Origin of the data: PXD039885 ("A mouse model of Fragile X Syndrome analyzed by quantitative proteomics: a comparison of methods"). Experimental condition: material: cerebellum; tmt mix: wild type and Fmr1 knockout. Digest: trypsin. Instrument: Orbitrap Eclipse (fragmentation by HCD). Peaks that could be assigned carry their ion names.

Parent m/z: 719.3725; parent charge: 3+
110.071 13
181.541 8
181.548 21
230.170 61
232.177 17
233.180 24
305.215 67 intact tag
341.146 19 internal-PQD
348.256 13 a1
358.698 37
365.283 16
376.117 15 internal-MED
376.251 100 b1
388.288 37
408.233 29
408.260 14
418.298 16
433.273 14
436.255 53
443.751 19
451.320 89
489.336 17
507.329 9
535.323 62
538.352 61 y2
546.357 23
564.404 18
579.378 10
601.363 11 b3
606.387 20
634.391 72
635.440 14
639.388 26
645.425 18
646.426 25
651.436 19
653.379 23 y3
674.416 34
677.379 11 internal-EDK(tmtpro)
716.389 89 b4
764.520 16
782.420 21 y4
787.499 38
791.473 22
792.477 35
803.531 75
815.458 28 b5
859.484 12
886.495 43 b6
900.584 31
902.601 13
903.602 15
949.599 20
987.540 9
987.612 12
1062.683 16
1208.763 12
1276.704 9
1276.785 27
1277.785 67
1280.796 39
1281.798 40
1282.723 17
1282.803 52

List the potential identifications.
(tmtpro)-APQDVAMEDLEDK(tmtpro)S (confidence 0.99)
Probably mixed in: (tmtpro)-MVVPAALK(tmtpro) (2+, m/z 718.96): y1 = 451.32, b2 = 535.32, y2 = 564.40, b3 = 634.39, y3 = 635.44, y5 = 803.53, y6 = 902.60